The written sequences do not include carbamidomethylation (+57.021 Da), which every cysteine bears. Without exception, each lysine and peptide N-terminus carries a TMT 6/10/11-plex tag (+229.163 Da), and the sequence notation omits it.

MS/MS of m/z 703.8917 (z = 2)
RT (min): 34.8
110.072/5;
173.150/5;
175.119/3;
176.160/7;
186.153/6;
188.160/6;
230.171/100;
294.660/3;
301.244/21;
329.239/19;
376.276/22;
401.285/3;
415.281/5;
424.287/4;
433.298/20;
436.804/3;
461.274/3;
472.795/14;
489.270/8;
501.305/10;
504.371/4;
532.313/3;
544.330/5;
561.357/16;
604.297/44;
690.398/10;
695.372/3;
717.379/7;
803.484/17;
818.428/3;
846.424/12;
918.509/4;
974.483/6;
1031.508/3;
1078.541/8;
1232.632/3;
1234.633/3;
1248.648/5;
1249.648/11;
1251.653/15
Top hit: VCDLQ[+0.9840]QGK 0.99
PTMs: deamidation on Q5 | Explained intensity: 73% | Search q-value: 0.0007 | Residues whose order the peaks leave open: none
Assigned peaks: 230.171 -> cleaved tag; 301.244 -> a1; 329.239 -> b1; 376.276 -> y1; 433.298 -> y2; 461.274 -> a2; 489.270 -> b2; 544.330 -> y3-NH3; 561.357 -> y3; 604.297 -> b3; 690.398 -> y4; 695.372 -> prec-NH3(2+); 717.379 -> b4; 803.484 -> y5; 818.428 -> a5; 846.424 -> b5; 918.509 -> y6; 974.483 -> b6; 1031.508 -> b7; 1078.541 -> y7

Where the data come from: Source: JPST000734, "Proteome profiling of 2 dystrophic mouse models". The sample comes from Mus musculus. Experimental condition: strain: C57BL/6 background; material: tibialis anterior muscle; health: mixed: healthy and Duchenne muscular dystrophy models; time: 16 weeks of age; multiplexed genotypes: wild type, mdx, mdx52 (3 mice each); fraction: IEF fraction 41. Digested with trypsin. MS2 spectra: HCD, acquired on Q Exactive.